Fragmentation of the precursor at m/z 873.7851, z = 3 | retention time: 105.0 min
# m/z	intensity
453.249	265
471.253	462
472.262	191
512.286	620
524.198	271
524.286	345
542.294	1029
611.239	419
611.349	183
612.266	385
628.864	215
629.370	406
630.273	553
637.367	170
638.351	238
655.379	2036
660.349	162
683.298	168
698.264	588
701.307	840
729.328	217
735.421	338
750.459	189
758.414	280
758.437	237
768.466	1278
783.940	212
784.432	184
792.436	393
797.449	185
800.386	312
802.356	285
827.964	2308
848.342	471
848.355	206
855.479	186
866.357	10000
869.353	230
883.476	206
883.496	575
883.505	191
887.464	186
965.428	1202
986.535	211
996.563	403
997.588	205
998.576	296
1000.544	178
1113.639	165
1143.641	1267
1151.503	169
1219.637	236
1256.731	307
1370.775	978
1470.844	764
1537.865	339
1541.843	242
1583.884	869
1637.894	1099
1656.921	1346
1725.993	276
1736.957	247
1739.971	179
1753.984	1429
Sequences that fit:
- SAIAQALLDLFLNVNAVPASSTGEAM(ox) (confidence 99%)
Modified residues: oxidation on M26
Calculated monoisotopic mass: 2618.3262 Da
Precursor mass error: +2.8 ppm
Share of listed intensity explained: 66%
Bond coverage: 15 of 25
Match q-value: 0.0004
Fragment ions: b5-H2O = 453.249, b5 = 471.253, y5 = 524.198, b6-H2O = 524.286, b6 = 542.294, y6 = 611.239, b7-H2O = 637.367, b7-NH3 = 638.351, b7 = 655.379, y7 = 698.264, b8-H2O = 750.459, b8 = 768.466, y9-CH4SO = 802.356, y9-H2O = 848.342, y9 = 866.357, b9 = 883.496, y10 = 965.428, b10 = 996.563, b11 = 1143.641, b12 = 1256.731, b13 = 1370.775, b15 = 1583.884, b16-NH3 = 1637.894, a17 = 1725.993, b17-NH3 = 1736.957, b17 = 1753.984

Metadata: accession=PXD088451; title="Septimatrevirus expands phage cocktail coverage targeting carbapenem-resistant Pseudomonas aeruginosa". Protein cleavage by trypsin. Mass spectrometer: timsTOF HT.